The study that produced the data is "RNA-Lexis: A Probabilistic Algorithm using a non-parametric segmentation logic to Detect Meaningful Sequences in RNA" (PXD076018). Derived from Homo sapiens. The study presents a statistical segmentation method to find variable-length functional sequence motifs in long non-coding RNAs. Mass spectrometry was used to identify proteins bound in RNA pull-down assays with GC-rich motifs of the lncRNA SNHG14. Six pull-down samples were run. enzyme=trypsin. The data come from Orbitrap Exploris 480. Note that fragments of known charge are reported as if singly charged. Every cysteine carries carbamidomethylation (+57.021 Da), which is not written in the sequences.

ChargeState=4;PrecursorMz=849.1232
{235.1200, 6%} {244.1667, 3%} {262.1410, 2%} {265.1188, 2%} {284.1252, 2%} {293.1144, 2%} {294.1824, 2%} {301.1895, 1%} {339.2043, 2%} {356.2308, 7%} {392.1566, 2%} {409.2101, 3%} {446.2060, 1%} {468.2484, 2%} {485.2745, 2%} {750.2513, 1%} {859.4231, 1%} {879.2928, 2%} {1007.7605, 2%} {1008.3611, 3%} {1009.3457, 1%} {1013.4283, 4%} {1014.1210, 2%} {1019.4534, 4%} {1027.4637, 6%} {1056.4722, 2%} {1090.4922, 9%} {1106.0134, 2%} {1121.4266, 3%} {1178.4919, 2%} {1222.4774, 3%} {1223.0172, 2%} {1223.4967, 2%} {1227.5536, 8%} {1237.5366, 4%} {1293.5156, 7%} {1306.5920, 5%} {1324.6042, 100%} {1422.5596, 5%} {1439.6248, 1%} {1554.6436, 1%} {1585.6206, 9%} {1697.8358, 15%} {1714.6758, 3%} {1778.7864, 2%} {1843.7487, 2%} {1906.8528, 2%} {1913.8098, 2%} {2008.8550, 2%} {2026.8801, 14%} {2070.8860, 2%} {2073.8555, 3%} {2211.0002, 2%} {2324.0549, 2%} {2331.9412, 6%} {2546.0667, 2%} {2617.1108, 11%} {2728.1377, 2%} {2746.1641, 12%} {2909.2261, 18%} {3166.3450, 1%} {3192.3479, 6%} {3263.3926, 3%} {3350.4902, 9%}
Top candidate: [+43.0058]-LAKEYEATLEECCAKDDPHACYSTVFDK, 0.50; alternatively LAK[+43.0058]EYEATLEECCAKDDPHACYSTVFDK, 0.40
Positional isomers that this scan does not fully resolve.
Protein match: Albumin (ALB, P02769)
Organism: Bos taurus
Precursor neutral mass: 3392.464 Da
Assignments (first sequence): 262.1410 = y(2)+; 409.2101 = y(3)+; 859.4231 = y(7)+; 1019.4534 = y(8)+; 1090.4922 = y(9)+; 1227.5536 = y(10)+; 1324.6042 = y(11)+; 1439.6248 = y(12)+; 1913.8098 = y(16)+; 2073.8555 = y(17)+; 2331.9412 = y(19)+; 1223.0172 = y(20)++; 2546.0667 = y(21)+; 2617.1108 = y(22)+; 2746.1641 = y(23)+; 2909.2261 = y(24)+; 1013.4283 = y(25)+++; 3166.3450 = y(26)+; 356.2308 = b(3)+; 485.2745 = b(4)+; 1306.5920 = y(11)-H2O+; 2728.1377 = y(23)-H2O+; 339.2043 = b(3)-NH3+; 468.2484 = b(4)-NH3+; 235.1200 = PH internal; 265.1188 = EY-CO internal; 293.1144 = EY internal